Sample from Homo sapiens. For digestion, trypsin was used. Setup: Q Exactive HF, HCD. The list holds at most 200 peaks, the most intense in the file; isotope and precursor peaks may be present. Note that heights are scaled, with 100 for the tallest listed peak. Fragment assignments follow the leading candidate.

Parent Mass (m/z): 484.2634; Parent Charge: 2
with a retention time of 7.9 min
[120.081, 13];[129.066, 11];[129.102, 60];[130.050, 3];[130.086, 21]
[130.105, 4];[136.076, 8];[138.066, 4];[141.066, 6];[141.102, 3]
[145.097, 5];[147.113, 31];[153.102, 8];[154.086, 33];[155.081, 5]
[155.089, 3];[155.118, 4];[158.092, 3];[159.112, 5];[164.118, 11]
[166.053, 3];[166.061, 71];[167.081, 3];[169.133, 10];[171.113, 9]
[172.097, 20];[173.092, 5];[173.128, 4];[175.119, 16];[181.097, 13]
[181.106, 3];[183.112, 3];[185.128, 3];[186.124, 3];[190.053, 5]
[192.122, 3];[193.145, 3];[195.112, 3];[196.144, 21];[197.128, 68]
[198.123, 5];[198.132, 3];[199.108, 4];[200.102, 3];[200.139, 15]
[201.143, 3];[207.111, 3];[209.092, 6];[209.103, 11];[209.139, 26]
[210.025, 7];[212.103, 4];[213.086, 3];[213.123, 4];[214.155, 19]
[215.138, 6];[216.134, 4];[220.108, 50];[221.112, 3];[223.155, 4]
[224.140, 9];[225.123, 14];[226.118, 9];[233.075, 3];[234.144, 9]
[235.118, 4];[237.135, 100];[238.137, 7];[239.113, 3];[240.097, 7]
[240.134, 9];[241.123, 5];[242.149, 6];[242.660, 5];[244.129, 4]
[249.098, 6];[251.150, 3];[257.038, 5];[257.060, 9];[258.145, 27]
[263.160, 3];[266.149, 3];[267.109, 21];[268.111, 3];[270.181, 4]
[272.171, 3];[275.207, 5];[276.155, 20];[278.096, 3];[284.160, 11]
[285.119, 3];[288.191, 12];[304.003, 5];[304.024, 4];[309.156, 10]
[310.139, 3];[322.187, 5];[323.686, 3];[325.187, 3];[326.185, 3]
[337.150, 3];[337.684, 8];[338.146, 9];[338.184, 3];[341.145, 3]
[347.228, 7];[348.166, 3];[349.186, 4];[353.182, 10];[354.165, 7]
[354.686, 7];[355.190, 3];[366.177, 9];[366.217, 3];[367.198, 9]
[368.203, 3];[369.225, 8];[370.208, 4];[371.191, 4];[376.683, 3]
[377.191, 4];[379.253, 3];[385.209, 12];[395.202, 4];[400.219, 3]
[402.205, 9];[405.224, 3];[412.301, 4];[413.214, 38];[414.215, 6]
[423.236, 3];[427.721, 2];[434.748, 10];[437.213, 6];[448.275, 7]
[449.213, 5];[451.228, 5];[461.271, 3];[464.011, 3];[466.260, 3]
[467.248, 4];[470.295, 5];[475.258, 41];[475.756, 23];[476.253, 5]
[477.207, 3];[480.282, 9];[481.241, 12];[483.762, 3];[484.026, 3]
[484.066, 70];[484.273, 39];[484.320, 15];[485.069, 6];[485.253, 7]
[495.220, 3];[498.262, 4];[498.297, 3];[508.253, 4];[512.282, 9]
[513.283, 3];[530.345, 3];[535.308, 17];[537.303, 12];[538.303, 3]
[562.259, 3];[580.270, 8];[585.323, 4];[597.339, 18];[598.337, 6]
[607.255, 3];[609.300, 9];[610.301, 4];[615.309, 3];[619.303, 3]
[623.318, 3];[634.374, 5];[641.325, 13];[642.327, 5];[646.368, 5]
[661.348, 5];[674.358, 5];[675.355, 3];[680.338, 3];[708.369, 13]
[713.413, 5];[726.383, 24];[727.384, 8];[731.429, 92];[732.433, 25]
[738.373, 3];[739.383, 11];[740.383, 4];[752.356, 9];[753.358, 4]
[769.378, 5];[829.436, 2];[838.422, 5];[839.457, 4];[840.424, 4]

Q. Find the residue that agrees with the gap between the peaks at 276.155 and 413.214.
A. The spacing of 137.059 matches histidine (H), whose residue mass is 137.059.

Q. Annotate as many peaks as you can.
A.
- 147.113: y1+
- 276.155: y2+
- 413.214: y3+
- 597.339: y5+
- 726.383: y6+
- 839.457: y7+
- 242.149: b2+
- 371.191: b3+
- 129.102: y1-H2O+
- 130.086: y1-NH3+
- 258.145: y2-H2O+
- 395.202: y3-H2O+
- 708.369: y6-H2O+
- 354.686: y6-H2O++
- 224.140: b2-H2O+
- 225.123: b2-NH3+
- 353.182: b3-H2O+
- 354.165: b3-NH3+
- 466.260: b4-H2O+
- 467.248: b4-NH3+
- 537.303: b5-H2O+
- 674.358: b6-H2O+
- 337.684: b6-H2O++
- 402.205: b7-H2O++
- 214.155: a2+
- 475.258: prec-H2O++
- 322.187: IAH internal
- 338.146: AHE internal
- 451.228: EIAH internal
- 130.105: y1-H2O+ iso1
- 338.184: b6-H2O++ iso1
- 355.190: y6-H2O++ iso1
- 414.215: y3+ iso1
- 475.756: prec-H2O++ iso1
- 476.253: prec-H2O++ iso2
- 538.303: b5-H2O+ iso1
- 598.337: y5+ iso1
- 675.355: b6-H2O+ iso1
- 727.384: y6+ iso1

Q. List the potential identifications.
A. QLEIAHEK, 99%

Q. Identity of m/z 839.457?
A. m/z 839.457 is labelled y7+, which refers to the last 7 residues (LEIAHEK), charge 1+.